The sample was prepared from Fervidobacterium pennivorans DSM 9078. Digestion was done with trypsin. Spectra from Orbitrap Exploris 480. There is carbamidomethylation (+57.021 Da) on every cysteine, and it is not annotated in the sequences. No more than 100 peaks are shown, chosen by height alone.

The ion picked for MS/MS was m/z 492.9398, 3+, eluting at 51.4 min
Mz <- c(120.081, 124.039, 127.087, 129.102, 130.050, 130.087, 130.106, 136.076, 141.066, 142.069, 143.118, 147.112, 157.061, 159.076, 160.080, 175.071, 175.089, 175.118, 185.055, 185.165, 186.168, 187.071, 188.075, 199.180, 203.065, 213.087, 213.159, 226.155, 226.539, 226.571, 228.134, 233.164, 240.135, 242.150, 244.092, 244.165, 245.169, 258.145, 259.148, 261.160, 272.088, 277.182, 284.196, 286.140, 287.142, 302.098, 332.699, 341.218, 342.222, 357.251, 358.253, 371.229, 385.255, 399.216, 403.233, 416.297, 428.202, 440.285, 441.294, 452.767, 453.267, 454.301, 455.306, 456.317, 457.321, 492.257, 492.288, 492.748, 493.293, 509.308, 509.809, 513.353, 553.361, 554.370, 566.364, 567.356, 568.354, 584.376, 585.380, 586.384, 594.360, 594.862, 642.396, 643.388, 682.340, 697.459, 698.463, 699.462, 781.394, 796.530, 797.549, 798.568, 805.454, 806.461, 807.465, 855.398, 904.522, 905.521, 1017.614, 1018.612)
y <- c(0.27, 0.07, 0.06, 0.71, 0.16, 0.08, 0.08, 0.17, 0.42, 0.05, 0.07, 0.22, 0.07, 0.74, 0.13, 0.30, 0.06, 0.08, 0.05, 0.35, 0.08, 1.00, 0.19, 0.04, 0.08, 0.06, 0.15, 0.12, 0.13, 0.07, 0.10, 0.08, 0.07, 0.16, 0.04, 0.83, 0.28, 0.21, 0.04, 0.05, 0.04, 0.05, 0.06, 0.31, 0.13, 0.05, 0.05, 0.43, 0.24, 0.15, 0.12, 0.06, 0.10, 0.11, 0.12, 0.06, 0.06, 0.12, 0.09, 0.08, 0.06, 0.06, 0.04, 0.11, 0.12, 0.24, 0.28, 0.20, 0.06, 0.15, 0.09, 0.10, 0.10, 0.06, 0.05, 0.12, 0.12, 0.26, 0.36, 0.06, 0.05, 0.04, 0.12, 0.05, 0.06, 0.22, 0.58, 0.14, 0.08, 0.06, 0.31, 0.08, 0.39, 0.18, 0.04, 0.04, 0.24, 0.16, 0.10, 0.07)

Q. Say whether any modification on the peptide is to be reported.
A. No reportable modification.

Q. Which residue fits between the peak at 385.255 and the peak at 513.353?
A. Here the gap is 128.098, a match for lysine (K) with its residue mass of 128.095.

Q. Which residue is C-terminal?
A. Arginine [R].

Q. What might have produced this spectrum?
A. {"DSSGIIVYEKPLR": 0.99}

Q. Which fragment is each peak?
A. 136.076 [immonium Y] | 175.071 [a2] | 175.118 [y1] | 185.055 [b2-H2O] | 203.065 [b2] | 272.088 [b3-H2O] | 385.255 [y3] | 403.233 [y6++] | 452.767 [y7++] | 453.267 [y7++ isotope] | 509.308 [y8++] | 509.809 [y8++ isotope] | 513.353 [y4] | 594.360 [y10++] | 594.862 [y10++ isotope] | 642.396 [y5] | 805.454 [y6] | 806.461 [y6 isotope] | 807.465 [y6 2nd isotope] | 904.522 [y7] | 905.521 [y7 isotope] | 1017.614 [y8] | 1018.612 [y8 isotope]

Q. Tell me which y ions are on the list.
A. y1, y3, y4, y5, y6, y7, y8 and y10.

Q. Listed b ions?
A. b2.